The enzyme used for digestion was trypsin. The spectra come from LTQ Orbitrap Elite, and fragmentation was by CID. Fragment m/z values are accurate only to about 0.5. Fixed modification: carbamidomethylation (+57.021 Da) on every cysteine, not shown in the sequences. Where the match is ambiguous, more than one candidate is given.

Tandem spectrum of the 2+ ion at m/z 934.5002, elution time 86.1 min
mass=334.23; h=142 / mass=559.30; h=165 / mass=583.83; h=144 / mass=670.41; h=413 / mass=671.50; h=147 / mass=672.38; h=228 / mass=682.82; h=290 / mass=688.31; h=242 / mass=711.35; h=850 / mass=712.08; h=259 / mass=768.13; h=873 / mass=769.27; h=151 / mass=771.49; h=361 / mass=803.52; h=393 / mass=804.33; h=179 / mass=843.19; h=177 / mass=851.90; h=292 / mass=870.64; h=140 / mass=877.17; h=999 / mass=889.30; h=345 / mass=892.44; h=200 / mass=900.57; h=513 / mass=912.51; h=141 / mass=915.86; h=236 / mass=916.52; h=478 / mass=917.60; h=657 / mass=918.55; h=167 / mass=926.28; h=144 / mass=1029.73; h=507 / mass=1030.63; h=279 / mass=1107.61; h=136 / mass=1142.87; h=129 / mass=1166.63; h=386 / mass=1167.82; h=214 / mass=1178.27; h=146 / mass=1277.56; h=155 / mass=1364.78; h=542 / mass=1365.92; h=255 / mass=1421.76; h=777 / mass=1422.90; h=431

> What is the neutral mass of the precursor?
Evaluating 2 × (m/z − 1.00728) gives 1866.986 Da.

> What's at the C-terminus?
It is arginine (R).

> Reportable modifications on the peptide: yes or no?
Negative.

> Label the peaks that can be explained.
559.30 → y5
672.38 → y6
771.49 → y7
900.57 → y8
1029.73 → y9
1166.63 → y10
583.83 → y10++
1364.78 → y12
682.82 → y12++
1421.76 → y13
711.35 → y13++
768.13 → y14++
803.52 → y15++
877.17 → y16++
334.23 → b3
1030.63 → y9 13C
1167.82 → y10 13C
1365.92 → y12 13C
1422.90 → y13 13C

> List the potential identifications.
DFALGPTHEEVITALVR 99%

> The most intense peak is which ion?
m/z 877.17 is identified as y16++, representing the last 16 residues (FALGPTHEEVITALVR), charge 2+.

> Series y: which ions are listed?
y5, y6, y7, y8, y9, y10, y12, y13, y14, y15 and y16.

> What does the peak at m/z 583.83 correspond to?
That peak, m/z 583.83, is y10++: the last 10 residues (HEEVITALVR), charge 2+.

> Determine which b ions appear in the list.
b3.